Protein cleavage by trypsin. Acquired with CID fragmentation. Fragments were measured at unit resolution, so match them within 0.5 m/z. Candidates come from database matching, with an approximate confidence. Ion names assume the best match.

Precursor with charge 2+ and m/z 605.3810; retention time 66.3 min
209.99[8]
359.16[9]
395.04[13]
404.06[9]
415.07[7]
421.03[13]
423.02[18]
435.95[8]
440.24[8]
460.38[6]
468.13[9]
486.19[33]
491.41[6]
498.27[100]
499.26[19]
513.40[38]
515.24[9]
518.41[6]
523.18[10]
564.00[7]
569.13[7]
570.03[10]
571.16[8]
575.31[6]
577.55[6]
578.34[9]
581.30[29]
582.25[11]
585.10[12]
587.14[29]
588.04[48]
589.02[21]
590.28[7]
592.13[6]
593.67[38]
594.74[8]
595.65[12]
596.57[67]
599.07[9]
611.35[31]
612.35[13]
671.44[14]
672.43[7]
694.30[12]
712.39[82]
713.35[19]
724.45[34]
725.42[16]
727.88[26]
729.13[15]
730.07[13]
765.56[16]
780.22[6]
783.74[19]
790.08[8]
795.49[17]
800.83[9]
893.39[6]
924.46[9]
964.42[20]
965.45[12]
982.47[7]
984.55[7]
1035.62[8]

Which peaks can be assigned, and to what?
ion	m/z
y4	498.27
y5 +L	611.35
y6 +I	724.45
y7 +A	795.49
y8 +E	924.46
y9++ +T	513.40
y10++ +I	570.03
b4	415.07
b5 +A	486.19
b7 +IL	712.39
b10 +PII	1035.62
b5-H2O	468.13
b6-H2O	581.30
b7-H2O	694.30
parent-H2O++	596.57
y4 isotope	499.26
b6-H2O isotope	582.25
y5 isotope	612.35
b7 isotope	713.35
y6 isotope	725.42

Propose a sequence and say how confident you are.
AITEAILPIIR (confidence 0.99)

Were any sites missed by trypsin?
No missed cleavages.